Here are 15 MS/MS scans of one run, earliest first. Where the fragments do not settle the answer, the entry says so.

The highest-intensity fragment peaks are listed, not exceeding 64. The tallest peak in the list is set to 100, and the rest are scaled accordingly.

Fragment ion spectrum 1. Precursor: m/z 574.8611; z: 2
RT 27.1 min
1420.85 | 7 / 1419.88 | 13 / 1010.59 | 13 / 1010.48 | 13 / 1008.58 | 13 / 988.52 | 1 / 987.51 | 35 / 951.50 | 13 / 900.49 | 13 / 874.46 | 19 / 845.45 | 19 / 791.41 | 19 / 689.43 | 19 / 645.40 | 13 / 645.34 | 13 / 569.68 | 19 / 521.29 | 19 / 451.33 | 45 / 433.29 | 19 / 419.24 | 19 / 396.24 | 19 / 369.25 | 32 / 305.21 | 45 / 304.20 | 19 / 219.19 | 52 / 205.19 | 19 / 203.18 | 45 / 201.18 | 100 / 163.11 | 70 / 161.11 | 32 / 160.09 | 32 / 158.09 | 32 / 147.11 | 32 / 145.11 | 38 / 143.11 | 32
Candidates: no peptide assigned

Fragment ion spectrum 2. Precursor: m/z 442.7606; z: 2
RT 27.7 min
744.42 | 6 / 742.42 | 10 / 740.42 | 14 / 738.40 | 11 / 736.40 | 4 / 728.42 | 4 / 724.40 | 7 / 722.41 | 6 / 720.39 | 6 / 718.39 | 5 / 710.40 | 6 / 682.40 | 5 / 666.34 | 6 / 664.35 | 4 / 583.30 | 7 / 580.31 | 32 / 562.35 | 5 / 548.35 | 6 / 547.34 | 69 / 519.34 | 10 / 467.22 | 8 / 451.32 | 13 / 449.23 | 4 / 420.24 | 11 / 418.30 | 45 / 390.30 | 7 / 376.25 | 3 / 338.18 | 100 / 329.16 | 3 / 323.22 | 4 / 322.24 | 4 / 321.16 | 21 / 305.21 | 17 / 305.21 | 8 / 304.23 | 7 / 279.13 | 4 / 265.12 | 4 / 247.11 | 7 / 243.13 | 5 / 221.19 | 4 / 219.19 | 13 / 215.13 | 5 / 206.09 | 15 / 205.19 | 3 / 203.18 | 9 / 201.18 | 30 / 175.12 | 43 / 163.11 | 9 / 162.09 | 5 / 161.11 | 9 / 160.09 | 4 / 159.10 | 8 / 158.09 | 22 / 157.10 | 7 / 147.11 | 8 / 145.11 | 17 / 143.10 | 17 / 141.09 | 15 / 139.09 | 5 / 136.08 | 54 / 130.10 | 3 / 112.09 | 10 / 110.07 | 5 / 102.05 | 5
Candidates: none found

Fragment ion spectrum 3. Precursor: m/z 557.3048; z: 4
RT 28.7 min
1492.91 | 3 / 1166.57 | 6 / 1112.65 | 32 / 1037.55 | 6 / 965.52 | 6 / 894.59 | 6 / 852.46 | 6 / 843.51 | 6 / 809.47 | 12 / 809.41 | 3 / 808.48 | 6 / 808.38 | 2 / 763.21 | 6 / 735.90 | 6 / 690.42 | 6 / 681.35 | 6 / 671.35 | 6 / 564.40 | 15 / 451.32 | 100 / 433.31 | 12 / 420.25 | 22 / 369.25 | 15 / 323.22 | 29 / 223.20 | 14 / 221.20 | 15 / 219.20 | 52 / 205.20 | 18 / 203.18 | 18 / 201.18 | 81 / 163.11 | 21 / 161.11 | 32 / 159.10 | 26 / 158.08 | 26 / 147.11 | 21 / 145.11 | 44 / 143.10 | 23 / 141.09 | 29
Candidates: not identified

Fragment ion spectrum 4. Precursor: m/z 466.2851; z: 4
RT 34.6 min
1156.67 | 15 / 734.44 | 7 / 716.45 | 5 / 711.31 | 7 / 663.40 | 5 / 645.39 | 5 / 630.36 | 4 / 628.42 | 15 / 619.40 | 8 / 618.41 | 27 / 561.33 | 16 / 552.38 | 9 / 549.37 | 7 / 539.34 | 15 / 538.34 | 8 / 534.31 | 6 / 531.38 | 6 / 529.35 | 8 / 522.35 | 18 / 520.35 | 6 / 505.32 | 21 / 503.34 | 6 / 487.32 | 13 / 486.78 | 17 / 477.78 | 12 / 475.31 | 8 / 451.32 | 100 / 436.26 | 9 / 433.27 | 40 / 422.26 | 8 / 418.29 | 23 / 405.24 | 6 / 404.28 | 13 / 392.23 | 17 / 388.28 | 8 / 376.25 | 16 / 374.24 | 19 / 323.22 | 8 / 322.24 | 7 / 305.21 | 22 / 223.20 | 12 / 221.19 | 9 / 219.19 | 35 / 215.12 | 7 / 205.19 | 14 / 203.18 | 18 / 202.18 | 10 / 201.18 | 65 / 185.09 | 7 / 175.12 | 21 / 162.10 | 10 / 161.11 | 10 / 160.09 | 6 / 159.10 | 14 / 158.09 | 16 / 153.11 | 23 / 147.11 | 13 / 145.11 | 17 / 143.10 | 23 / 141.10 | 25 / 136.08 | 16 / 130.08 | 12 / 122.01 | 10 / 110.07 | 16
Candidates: {"[iTRAQ8plex]-AVTGTHTLALAAK[iTRAQ8plex]": "moderate"}
Fragment matches: H immonium = 110.07; b(1) = 376.25; b(6) 2+ = 436.26; y(1) = 451.32; b(2) = 475.31; b(7)-H2O 2+ = 477.78; b(7) 2+ = 486.78; y(7)-H2O 2+ = 487.32; y(2)-NH3 = 505.32; y(2) = 522.35; b(8)-H2O 2+ = 534.31; b(5) = 734.44; b(9) = 1156.67

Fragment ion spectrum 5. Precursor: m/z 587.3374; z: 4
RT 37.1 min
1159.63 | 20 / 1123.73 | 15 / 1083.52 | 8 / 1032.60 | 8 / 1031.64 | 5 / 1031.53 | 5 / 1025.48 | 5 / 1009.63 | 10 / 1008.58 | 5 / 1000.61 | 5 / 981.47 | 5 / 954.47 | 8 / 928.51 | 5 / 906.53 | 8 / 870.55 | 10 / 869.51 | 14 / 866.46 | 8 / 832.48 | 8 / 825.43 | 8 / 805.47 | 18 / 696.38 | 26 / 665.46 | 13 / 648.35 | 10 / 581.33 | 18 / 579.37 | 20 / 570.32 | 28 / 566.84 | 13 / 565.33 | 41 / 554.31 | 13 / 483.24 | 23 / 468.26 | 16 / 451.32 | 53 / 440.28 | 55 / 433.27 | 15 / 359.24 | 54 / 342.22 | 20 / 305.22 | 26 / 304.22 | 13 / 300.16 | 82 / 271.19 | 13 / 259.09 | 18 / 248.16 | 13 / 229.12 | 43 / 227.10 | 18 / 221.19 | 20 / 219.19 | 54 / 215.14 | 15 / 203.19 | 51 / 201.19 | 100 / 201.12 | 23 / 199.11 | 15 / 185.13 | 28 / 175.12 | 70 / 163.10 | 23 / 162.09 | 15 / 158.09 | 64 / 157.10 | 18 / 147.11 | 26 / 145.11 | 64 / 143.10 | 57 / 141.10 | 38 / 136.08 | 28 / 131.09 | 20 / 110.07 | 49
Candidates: no peptide assigned

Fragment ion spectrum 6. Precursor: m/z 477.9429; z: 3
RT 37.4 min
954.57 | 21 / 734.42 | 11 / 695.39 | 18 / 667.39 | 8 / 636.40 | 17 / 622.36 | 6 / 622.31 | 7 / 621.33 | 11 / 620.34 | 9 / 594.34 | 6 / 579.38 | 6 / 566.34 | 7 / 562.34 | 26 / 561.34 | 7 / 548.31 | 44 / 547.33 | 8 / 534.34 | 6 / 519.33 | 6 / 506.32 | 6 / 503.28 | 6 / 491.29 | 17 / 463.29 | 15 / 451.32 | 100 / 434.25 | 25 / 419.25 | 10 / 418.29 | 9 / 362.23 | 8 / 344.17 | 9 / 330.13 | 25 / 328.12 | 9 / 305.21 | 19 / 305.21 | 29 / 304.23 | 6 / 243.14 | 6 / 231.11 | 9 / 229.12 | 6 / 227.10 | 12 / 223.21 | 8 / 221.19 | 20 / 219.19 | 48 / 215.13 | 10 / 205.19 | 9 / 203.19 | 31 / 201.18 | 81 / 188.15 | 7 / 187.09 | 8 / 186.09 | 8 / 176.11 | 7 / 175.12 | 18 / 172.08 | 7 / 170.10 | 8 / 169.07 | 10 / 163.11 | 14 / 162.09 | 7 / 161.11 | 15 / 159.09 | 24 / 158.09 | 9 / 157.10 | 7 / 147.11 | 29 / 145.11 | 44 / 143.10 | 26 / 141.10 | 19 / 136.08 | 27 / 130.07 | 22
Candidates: {"[iTRAQ8plex]-WGFTGQK[iTRAQ8plex]": "moderate"}
Fragment matches: W immonium = 159.09; whole tag = 305.21; y(5)-NH3 2+ = 434.25; y(1) = 451.32; a(1) = 463.29; b(1) = 491.29; b(2) = 548.31; y(2)-NH3 = 562.34; y(2) = 579.38; y(3) = 636.40; a(3) = 667.39; b(3) = 695.39

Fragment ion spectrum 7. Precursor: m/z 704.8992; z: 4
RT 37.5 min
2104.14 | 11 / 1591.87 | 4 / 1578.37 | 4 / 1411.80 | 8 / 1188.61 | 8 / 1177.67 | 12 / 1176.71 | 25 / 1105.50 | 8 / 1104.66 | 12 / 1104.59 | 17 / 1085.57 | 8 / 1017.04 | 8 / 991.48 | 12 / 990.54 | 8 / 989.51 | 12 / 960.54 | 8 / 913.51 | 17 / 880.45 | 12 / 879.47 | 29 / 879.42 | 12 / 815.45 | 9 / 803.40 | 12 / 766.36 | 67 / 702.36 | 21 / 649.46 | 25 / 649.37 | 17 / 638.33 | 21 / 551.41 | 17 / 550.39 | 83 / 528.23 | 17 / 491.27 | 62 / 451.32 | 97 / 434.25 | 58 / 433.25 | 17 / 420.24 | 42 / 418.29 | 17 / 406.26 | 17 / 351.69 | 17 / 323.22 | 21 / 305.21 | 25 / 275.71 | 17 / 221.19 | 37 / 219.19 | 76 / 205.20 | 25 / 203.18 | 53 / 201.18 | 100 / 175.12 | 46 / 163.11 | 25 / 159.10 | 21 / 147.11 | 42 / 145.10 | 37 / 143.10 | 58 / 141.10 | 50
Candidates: no reliable match

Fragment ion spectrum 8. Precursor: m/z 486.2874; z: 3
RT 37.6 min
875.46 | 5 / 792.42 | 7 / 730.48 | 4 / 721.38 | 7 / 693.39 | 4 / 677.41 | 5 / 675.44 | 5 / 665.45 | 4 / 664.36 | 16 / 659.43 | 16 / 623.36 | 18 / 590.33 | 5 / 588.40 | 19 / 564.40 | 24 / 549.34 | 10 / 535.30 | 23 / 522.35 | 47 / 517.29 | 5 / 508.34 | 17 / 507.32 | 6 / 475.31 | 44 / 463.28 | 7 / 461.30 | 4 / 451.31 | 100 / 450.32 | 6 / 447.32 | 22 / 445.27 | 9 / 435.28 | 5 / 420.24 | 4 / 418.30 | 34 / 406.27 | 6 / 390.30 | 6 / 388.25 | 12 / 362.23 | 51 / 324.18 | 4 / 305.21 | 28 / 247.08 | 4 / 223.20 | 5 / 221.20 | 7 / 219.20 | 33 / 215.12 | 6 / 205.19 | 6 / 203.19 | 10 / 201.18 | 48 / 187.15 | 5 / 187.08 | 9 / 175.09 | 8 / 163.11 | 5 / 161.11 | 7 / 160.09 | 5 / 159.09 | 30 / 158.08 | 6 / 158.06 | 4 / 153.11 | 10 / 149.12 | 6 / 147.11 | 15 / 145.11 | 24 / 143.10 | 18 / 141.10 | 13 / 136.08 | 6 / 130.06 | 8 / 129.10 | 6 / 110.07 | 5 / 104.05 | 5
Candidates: no confident match

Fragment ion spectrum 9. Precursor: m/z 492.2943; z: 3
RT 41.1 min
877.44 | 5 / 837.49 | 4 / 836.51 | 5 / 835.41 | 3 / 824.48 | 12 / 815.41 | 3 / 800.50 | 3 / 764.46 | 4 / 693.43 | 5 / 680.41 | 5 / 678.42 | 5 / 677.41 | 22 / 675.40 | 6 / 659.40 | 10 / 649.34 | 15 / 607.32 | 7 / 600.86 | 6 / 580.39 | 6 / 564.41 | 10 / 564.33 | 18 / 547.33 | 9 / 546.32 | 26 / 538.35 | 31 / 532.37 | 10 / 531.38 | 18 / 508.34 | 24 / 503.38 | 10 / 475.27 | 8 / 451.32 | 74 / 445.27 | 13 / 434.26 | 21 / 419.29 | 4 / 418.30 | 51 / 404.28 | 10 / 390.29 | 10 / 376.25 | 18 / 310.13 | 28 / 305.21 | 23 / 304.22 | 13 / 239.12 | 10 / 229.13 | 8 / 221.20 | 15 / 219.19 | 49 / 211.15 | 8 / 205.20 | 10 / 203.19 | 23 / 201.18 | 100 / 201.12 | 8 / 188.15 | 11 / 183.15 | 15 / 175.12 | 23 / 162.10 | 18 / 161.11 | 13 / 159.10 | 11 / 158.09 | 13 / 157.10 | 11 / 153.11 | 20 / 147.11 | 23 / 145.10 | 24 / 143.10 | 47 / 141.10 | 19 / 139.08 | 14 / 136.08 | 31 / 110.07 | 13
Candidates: no reliable match

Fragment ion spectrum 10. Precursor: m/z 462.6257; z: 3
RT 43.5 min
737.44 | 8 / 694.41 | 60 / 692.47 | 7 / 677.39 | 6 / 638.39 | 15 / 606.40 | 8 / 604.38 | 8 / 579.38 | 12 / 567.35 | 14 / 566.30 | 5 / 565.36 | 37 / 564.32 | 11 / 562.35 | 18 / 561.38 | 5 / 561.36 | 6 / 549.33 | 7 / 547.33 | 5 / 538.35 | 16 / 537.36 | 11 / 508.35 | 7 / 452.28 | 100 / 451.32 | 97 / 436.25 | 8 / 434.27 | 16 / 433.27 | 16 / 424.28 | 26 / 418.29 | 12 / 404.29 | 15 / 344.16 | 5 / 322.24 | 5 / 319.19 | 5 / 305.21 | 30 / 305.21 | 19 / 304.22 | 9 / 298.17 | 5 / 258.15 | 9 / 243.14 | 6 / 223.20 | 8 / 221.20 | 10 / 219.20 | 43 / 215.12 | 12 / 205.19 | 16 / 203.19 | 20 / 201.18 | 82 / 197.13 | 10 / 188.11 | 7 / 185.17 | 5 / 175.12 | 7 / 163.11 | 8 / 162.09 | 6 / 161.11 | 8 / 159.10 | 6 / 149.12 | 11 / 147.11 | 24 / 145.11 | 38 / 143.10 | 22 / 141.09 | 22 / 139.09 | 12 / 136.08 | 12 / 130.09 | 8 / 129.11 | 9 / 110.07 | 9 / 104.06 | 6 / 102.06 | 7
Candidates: no reliable match

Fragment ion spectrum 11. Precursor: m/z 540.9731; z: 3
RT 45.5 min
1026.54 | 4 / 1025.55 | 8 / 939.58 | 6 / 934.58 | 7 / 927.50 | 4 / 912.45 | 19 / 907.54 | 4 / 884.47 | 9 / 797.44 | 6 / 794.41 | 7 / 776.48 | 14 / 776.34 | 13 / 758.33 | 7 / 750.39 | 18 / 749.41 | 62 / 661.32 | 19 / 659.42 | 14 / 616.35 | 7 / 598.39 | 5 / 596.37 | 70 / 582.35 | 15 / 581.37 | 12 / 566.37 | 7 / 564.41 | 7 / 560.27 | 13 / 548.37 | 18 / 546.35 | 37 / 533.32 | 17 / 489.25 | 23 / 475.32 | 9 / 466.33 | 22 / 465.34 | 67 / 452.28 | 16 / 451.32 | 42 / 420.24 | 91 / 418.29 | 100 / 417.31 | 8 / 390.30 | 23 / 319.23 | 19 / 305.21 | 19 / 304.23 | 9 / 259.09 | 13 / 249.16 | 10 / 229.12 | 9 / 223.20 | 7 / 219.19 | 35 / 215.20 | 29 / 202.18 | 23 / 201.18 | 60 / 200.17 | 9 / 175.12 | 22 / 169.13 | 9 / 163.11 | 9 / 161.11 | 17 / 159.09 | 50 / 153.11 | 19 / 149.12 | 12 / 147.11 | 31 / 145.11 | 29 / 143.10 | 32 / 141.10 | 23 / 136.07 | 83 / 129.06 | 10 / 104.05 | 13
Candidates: not identified

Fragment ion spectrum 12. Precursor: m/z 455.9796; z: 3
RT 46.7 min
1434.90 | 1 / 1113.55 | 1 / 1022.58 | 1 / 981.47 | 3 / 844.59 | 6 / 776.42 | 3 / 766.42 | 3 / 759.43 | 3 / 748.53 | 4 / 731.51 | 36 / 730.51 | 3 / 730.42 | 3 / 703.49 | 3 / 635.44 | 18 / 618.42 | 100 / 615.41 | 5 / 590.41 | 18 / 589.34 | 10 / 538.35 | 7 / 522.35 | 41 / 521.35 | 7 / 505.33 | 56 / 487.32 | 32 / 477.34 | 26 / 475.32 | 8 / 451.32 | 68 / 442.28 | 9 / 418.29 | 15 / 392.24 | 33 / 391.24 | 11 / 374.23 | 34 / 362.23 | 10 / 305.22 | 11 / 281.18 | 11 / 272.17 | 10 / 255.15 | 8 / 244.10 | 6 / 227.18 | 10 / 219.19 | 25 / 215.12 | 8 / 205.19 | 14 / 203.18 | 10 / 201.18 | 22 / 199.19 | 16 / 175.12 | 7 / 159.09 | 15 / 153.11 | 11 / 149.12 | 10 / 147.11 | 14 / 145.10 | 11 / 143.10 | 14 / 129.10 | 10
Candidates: no reliable match

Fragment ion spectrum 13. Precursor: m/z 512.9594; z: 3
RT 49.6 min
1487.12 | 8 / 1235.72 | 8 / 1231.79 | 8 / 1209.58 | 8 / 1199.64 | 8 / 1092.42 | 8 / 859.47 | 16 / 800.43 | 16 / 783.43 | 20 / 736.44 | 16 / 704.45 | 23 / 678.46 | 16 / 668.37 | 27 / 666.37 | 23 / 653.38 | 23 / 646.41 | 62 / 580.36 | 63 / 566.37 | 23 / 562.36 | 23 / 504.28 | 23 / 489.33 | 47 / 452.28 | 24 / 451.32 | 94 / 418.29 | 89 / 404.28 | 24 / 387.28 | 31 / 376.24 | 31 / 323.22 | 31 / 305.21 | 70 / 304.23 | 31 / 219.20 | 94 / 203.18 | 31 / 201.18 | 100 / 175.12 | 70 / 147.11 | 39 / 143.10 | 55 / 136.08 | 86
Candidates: no peptide assigned

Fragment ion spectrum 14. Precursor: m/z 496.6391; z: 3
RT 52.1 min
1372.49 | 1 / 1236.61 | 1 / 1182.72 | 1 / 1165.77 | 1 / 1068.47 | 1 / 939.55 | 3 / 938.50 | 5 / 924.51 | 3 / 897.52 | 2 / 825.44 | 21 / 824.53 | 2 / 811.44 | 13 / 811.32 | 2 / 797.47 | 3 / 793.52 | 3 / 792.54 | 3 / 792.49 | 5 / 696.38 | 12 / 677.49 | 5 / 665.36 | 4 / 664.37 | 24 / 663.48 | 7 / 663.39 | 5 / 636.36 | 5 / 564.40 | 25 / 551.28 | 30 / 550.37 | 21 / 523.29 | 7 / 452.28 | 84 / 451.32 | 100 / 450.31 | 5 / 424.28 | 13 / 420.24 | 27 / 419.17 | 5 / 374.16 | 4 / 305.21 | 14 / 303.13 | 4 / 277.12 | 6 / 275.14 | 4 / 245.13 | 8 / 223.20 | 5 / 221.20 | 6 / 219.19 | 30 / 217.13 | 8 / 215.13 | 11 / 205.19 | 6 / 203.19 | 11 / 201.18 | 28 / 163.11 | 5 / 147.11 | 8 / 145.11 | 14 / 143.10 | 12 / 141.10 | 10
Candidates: {"[iTRAQ8plex]-DMIFLLK[iTRAQ8plex]": "strong"}
Mods: an iTRAQ 8-plex tag on the N-terminus and an iTRAQ 8-plex tag on K7
Monoisotopic mass: 1486.9043 Da
Protein: Caspase-10 (CASP10, Q92851)
Position in protein: 133-139
Fragment matches: whole tag = 305.21; b(1) = 420.24; y(1) = 451.32; a(2) = 523.29; b(2) = 551.28; y(2) = 564.40; a(3) = 636.36; b(3) = 664.37; y(3) = 677.49; b(4) = 811.44; b(5) = 924.51

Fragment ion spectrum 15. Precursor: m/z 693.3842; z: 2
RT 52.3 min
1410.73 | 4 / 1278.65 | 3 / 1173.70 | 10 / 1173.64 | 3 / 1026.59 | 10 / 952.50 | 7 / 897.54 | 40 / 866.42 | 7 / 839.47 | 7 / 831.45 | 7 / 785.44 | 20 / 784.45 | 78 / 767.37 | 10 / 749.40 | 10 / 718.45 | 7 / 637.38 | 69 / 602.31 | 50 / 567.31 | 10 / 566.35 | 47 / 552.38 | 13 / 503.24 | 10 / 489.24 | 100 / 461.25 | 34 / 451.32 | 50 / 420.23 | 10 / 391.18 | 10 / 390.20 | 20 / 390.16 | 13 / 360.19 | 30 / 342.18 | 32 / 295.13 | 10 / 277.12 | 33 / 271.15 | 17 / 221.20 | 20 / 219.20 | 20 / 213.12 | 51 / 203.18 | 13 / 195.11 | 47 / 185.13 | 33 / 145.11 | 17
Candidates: no confident match

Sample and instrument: The biological source of the sample is Homo sapiens. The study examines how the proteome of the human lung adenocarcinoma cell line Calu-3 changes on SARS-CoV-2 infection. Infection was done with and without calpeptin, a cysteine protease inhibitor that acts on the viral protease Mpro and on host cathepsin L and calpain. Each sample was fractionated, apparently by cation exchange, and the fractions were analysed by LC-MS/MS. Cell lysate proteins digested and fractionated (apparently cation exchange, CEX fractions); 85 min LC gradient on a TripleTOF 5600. Sample conditions: strain: Calu-3; material: cells. Proteins were proteolysed with trypsin. The measurements were made on TripleTOF 5600.